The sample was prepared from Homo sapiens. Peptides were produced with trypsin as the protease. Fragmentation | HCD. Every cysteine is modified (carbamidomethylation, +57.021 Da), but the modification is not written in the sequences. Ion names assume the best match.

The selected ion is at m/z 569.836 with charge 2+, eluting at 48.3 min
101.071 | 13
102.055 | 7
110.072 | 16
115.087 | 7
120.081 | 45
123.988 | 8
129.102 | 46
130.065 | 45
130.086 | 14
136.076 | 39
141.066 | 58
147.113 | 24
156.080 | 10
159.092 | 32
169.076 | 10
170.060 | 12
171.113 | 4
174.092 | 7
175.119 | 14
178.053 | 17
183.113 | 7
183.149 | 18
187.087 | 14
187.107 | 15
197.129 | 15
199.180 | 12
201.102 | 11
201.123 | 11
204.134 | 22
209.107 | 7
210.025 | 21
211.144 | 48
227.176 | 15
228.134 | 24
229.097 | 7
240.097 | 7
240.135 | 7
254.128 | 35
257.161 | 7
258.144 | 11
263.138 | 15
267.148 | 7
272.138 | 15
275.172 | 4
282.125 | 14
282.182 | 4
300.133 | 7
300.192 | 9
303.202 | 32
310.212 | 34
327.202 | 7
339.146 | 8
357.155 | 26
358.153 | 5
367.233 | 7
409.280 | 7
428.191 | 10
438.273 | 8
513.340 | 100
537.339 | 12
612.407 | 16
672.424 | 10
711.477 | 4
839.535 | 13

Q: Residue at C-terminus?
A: Lysine, written K.

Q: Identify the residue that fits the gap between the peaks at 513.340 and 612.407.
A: The residue matching the gap of 99.067 is valine (V), residue mass 99.068.

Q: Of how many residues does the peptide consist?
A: 11 amino acid residues.

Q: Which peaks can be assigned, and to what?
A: 129.102 (y(1)-18), 130.086 (y(1)-17), 147.113 (y(1)), 159.092 (imm(W)), 187.107 (y(2)-17), 204.134 (y(2)), 228.134 (int. GAV), 272.138 (a(2)), 282.125 (b(2)-18), 300.133 (b(2)), 303.202 (y(3)), 310.212 (int. VPL), 327.202 (int. GAVV), 339.146 (b(3)-18), 357.155 (b(3)), 367.233 (int. AVVP), 409.280 (int. VVPL), 428.191 (b(4)), 513.340 (y(5)), 612.407 (y(6)), 711.477 (y(7)), 839.535 (y(9))

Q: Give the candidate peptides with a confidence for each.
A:
1. [+42.0106]-AWGAVVPLVGK: 99%